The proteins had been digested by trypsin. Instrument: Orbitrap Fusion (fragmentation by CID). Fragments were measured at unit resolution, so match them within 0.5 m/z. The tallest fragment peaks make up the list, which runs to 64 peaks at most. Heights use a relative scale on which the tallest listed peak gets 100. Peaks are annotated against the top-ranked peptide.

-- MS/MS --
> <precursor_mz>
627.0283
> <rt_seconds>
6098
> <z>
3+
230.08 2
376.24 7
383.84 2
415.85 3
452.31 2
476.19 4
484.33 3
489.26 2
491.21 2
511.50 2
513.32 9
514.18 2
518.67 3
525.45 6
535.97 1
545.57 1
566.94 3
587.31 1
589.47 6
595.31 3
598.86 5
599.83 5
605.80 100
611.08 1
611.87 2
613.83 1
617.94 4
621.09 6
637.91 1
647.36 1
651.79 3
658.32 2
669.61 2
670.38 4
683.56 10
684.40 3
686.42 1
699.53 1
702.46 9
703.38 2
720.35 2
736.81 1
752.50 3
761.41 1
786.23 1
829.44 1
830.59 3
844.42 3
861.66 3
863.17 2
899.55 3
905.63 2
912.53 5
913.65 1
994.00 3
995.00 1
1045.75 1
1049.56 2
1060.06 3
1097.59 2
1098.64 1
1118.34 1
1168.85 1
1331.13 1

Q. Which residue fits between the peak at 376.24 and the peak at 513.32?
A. For a gap of 137.08, the match is histidine (H), with residue mass 137.06.

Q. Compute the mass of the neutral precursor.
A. 1878.063 Da; that is (m/z − 1.00728) times 3.

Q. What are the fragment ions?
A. [(376.24, "y1"), (513.32, "y2"), (683.56, "y4"), (830.59, "y5"), (415.85, "y5^2"), (484.33, "y6^2"), (476.19, "b2"), (912.53, "b6"), (525.45, "b7^2"), (598.86, "b8^2"), (752.50, "b11^2"), (702.46, "b4 or y10^2"), (621.09, "parent-H2O^3"), (514.18, "y2 M+1"), (913.65, "b6 M+1")]

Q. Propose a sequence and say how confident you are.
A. [TMT6plex]-MDLLPLHM[Oxidation]GLHK[TMT6plex]
Reliability: very strong, 99%

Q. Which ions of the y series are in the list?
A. y1, y2, y4, y5 and y6.

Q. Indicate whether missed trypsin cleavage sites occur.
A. Zero.

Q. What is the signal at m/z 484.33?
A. That's y6^2 at m/z 484.33, in other words the last 6 residues (HMGLHK), charge 2+.

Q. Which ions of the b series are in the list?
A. b2, b6, b7, b8 and b11.